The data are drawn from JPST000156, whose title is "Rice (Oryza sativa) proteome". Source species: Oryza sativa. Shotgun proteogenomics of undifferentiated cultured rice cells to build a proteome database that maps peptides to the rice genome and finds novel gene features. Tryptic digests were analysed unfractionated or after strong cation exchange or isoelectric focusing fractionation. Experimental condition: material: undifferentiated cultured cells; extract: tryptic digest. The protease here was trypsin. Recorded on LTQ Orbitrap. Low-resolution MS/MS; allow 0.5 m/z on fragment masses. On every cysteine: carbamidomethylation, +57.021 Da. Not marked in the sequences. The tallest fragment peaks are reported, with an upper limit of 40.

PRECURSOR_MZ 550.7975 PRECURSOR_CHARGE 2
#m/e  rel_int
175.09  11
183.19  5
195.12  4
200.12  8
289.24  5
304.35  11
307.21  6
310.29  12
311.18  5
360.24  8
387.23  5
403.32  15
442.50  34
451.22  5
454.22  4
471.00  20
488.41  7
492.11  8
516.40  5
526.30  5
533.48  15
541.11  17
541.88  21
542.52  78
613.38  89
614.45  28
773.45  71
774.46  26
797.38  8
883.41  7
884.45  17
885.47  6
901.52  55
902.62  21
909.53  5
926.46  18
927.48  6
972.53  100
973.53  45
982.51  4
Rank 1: KAQCPLVER - 0.50; or KAQCPIVER - 0.50
Precursor neutral mass: 1099.580 Da
Assignments for the first candidate:
175.09	y1
304.35	y2
403.32	y3
516.40	y4
613.38	y5
307.21	y5^2
773.45	y6
387.23	y6^2
901.52	y7
451.22	y7^2
972.53	y8
200.12	b2
488.41	b4
797.38	b7
926.46	b8
883.41	y7-18
884.45	y7-17
183.19	b2-17
310.29	b3-18
909.53	b8-17
541.88	parent-18^2
614.45	y5 M+1
774.46	y6 M+1
885.47	y7-17 M+1
902.62	y7 M+1
927.48	b8 M+1
973.53	y8 M+1